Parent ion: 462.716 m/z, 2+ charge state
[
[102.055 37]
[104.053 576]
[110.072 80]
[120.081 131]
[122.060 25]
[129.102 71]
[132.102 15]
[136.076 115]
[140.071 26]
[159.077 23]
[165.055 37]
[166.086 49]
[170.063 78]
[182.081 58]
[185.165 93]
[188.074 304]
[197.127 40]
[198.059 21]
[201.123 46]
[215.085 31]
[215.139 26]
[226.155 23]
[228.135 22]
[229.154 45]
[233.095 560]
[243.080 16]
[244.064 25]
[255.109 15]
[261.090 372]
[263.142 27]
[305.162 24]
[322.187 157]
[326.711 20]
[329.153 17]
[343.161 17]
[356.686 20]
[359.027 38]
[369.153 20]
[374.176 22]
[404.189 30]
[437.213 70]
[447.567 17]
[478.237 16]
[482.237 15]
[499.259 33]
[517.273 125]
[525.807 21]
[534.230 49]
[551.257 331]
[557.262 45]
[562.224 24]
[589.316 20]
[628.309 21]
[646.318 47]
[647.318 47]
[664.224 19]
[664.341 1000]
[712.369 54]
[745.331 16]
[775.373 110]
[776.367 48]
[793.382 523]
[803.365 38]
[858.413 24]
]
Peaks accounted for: 166.086 -> y1 +F, 322.187 -> y2 +R, 437.213 -> y3 +D, 551.257 -> y4 +N, 664.341 -> y5 +L, 793.382 -> y6 +E, 261.090 -> b2 +ME, 374.176 -> b3 +L, 305.162 -> y2-NH3, 534.230 -> y4-NH3, 647.318 -> y5-NH3, 775.373 -> y6-H2O, 243.080 -> b2-H2O, 233.095 -> a2, 228.135 -> int LN, 343.161 -> int LND, 499.259 -> int LNDR, 102.055 -> imm E, 104.053 -> imm M, 120.081 -> imm F
Possible identities:
1) MELNDRF [near certain]
Calculated mass: 923.4171 Da
Bond coverage: 6 of 6
Protein match: Glial fibrillary acidic protein (GFAP, P14136)
Residues: 74-80
Species: Homo sapiens
Measured neutral mass: 923.417 Da
Residues whose order the peaks leave open: none

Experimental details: The specimen is from Homo sapiens. Sample details: material: prefrontal cortex, sarkosyl-insoluble filament extract; clinical group: FTLD-TDP type C; extract: sarkosyl-insoluble, chymotrypsin digest; fraction: 1. The protease here was chymotrypsin. Note that the data were acquired on Q Exactive Plus with HCD fragmentation.